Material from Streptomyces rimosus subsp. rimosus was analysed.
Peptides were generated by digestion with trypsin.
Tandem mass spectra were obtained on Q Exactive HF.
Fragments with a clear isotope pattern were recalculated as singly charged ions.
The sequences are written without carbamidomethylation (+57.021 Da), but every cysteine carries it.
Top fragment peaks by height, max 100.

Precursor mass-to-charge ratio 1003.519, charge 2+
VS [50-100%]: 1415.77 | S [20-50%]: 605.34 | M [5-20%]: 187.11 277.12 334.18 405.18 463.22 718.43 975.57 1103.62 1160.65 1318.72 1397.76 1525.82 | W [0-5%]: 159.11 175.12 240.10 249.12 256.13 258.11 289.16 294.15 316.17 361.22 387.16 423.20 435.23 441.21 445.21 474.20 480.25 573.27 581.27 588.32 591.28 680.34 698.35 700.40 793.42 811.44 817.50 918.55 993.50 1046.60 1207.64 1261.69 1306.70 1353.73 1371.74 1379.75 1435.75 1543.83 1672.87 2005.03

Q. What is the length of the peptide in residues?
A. 20 residues in total.

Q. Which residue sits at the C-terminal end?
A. Arginine, R.

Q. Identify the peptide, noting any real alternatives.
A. SVFEQPGTGGAGTVLPFSVR (confident)

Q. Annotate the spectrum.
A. 159.11 -> a2 | 175.12 -> y1 | 187.11 -> b2 | 240.10 -> EQ-H2O internal | 249.12 -> FE-CO internal | 256.13 -> PGT internal | 258.11 -> EQ internal | 277.12 -> FE internal | 316.17 -> b3-H2O | 334.18 -> b3 | 361.22 -> y3 | 405.18 -> FEQ internal | 435.23 -> a4 | 441.21 -> PGTGGA internal | 445.21 -> b4-H2O | 463.22 -> b4 | 573.27 -> b5-H2O | 588.32 -> y5-NH3 | 591.28 -> b5 | 605.34 -> y5 | 718.43 -> y6 | 817.50 -> y7 | 918.55 -> y8 | 975.57 -> y9 | 1046.60 -> y10 | 1103.62 -> y11 | 1160.65 -> y12 | 1261.69 -> y13 | 1318.72 -> y14 | 1397.76 -> y15-H2O | 1415.77 -> y15 | 1525.82 -> y16-H2O | 1543.83 -> y16 | 1672.87 -> y17

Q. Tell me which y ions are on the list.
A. y1, y3, y5, y6, y7, y8, y9, y10, y11, y12, y13, y14, y15, y16 and y17.

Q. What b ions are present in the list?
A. b2, b3, b4 and b5.